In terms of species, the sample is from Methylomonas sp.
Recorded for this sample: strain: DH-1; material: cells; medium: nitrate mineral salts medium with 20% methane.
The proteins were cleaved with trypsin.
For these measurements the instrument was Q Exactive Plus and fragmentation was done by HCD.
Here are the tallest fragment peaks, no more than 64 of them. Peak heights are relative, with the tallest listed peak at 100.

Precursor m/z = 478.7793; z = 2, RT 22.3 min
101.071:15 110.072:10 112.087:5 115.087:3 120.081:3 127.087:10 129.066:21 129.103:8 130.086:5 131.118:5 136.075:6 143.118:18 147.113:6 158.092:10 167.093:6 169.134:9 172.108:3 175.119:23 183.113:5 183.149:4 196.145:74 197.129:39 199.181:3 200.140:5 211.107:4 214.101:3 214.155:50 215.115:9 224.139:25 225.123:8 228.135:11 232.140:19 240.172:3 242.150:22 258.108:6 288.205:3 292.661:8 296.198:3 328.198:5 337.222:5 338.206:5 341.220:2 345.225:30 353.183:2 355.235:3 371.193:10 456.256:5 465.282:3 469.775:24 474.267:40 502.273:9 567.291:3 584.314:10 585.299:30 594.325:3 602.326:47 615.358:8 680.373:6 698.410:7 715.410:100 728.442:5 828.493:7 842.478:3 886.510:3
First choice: QILQELGR
Posterior probability: 99%
Other possibilities: none in contention
Modified residues: none
Molecular formula: C41H73N13O13
Error: -1.1 ppm
Bond coverage: 7 of 7
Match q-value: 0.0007
Precursor neutral mass: 955.544 Da
Identified fragments:
- 175.119: y1
- 232.140: y2
- 345.225: y3
- 474.267: y4
- 602.326: y5
- 715.410: y6
- 828.493: y7
- 242.150: b2
- 355.235: b3
- 158.092: y1-17
- 215.115: y2-17
- 328.198: y3-17
- 456.256: y4-18
- 584.314: y5-18
- 585.299: y5-17
- 292.661: y5-18^2
- 224.139: b2-18
- 225.123: b2-17
- 337.222: b3-18
- 338.206: b3-17
- 465.282: b4-18
- 594.325: b5-18
- 101.071: a1
- 214.155: a2
- 469.775: precursor-18^2
- 258.108: int QE
- 353.183: int LQE-18
- 371.193: int LQE
- 112.087: imm R-17